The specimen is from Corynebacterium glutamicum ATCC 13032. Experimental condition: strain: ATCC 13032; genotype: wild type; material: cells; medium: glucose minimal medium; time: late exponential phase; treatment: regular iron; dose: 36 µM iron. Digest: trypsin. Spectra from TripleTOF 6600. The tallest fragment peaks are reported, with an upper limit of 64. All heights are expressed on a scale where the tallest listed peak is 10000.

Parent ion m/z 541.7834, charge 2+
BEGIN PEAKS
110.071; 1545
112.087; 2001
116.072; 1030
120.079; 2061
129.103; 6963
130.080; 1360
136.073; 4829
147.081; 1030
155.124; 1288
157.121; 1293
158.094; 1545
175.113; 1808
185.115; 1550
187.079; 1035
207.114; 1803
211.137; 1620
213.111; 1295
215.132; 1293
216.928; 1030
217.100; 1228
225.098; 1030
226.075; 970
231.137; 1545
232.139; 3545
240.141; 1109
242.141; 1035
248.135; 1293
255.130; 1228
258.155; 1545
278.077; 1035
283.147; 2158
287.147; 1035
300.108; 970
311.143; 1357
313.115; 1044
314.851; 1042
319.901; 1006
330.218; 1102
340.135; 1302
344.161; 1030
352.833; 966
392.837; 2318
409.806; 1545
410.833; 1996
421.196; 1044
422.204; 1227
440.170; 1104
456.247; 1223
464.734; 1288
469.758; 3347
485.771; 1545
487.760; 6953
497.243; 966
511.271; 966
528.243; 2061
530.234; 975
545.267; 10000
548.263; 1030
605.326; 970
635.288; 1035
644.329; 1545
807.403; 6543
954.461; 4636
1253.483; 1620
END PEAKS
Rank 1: KFYVPSEGR - near certain
Formula: C50H75N13O14 | Calculated mass: 1081.5556 Da | Explained intensity: 35% | Bond coverage: 5 of 8 | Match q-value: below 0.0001
Assigned peaks: 112.087 imm. R-NH3 | 120.079 imm. F | 136.073 imm. Y | 158.094 y1-NH3+ | 232.139 y2+ | 258.155 b2-H2O+ | 344.161 y3-NH3+ | 422.204 b3-NH3+ | 528.243 y5-NH3+ | 545.267 y5+ | 644.329 y6+ | 807.403 y7+ | 954.461 y8+